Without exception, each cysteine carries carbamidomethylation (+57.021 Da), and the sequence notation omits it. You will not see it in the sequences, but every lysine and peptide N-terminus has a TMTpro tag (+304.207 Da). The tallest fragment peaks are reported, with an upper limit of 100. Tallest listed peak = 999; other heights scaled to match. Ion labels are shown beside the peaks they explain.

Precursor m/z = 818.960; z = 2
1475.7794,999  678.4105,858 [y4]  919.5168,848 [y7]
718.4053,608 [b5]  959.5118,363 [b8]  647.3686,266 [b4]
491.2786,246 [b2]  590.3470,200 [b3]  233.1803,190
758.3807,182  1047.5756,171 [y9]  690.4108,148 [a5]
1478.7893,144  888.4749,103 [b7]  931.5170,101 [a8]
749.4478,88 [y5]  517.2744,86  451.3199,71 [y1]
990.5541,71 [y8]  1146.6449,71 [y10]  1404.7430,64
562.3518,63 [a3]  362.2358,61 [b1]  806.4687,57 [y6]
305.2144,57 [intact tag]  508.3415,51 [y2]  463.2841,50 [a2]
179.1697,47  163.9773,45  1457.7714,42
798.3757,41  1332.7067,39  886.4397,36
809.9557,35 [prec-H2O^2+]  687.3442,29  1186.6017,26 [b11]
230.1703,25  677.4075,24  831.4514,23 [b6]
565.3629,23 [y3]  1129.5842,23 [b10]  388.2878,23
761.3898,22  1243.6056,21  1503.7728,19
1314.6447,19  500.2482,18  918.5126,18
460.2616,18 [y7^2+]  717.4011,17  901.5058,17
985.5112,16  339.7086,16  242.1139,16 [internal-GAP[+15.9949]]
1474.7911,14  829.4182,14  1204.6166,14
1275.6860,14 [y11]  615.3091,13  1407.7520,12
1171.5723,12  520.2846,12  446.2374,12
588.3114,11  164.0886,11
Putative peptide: GEVGAP[+15.9949]GAP[+15.9949]GGK
Probability: 90%
Mods: oxidation on P6 and oxidation on P9; Theoretical neutral mass: 1635.9077 Da; Share of listed intensity explained: 67%; Bonds covered: 11 of 11; Protein match: Collagen alpha-1(III) chain (Col3a1, P08121); Taxon: Mus musculus; Measured neutral mass: 1635.905 Da; Residues the ladder does not order: none

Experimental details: Species of origin: Mus musculus. The sample: extract: streptavidin-enriched biotinylated proteins; fraction: fraction 5. Protease for the digest: trypsin. Fragmentation was carried out by HCD.